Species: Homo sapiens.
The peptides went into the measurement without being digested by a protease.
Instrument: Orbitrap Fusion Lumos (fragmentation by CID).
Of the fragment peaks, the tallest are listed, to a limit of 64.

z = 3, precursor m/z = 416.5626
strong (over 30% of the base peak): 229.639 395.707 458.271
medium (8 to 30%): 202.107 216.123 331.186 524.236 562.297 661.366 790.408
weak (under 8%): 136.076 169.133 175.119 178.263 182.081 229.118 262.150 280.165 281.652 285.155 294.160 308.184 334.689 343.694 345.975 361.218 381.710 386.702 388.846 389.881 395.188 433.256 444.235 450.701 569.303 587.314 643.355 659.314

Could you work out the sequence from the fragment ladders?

The precursor appears at m/z 416.5626 with charge 3+; its neutral mass is 1246.666 Da.

y-ion series, C-terminus onward, starting at 19.018 (water plus a proton):
y1 175.119: +156.101 = R
y2 262.150: +87.031 = S
y3 361.218: +99.068 = V
y4 458.271: +97.053 = P
y5 587.314: +129.043 = E
From the final y ion to the whole peptide (MH+): 660.36 = a stretch of undetermined residues

b ladder from the N-terminus, baseline proton = 1.007:
b? 433.256: +432.249 = a stretch of undetermined residues
b? 562.297: +129.041 = E
b? 661.366: +99.069 = V
b? 790.408: +129.042 = E

Sequence with mass gaps: (432.249 Da)EVEPVSR.

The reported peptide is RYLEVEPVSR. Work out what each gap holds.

- RYL: calculated 432.249, observed 432.249
Calculated mass 1246.667 Da; observed 1246.666 Da.

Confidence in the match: 0.99
Labelled peaks: [(136.08, "immonium Y"), (175.12, "y(1)"), (229.12, "internal-EV"), (229.64, "y(4)(2+)"), (262.15, "y(2)"), (281.65, "b(4)(2+)"), (285.16, "y(5)-H2O(2+)"), (294.16, "y(5)(2+)"), (331.19, "b(5)(2+)"), (334.69, "y(6)-H2O(2+)"), (343.69, "y(6)(2+)"), (361.22, "y(3)"), (386.70, "b(6)-H2O(2+)"), (395.71, "b(6)(2+)"), (433.26, "b(3)"), (444.24, "b(7)(2+)"), (458.27, "y(4)"), (562.30, "b(4)"), (569.30, "y(5)-H2O"), (587.31, "y(5)"), (643.36, "b(5)-H2O"), (661.37, "b(5)"), (790.41, "b(6)")]